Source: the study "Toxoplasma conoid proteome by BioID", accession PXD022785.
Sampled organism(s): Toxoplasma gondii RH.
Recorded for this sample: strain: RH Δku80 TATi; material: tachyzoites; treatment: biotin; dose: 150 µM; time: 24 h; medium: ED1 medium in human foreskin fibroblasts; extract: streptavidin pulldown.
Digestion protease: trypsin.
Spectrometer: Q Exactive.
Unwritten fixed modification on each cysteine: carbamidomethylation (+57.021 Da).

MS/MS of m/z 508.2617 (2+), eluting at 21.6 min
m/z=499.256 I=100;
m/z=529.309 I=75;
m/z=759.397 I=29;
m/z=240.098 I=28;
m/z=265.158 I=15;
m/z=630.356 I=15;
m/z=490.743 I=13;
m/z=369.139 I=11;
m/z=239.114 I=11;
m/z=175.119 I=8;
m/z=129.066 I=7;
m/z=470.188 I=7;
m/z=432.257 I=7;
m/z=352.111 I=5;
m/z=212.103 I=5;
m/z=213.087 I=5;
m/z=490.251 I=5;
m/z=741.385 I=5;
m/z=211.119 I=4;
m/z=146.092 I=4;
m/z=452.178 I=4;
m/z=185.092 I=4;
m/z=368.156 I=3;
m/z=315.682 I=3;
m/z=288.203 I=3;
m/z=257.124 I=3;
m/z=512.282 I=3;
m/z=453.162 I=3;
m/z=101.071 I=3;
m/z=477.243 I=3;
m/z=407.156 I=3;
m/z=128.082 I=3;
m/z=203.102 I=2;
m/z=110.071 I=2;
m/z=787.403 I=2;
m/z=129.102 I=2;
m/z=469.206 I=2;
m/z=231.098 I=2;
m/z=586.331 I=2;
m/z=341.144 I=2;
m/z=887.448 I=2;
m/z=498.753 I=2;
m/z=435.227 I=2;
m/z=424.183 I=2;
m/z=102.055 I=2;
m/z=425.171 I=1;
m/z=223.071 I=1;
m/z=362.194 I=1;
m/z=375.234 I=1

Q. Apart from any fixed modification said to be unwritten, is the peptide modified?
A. No modification to report.

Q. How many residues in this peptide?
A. It contains 9 residues.

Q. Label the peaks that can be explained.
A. 175.12 y1, 288.20 y2, 375.23 y3, 432.26 y4, 529.31 y5, 265.16 y5++, 630.36 y6, 315.68 y6++, 759.40 y7, 257.12 b2, 512.28 y5-NH3, 741.39 y7-H2O, 435.23 y8-H2O++, 239.11 b2-H2O, 240.10 b2-NH3, 368.16 b3-H2O, 369.14 b3-NH3, 469.21 b4-H2O, 470.19 b4-NH3, 101.07 a1, 499.26 parent-H2O++, 203.10 internal-ET-CO, 213.09 internal-ET-H2O, 231.10 internal-ET, 102.06 E immonium

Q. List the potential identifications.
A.
  QQETPGSLR [99%]

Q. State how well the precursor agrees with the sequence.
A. Compared with the calculated m/z (508.2620), the error amounts to -0.6 ppm.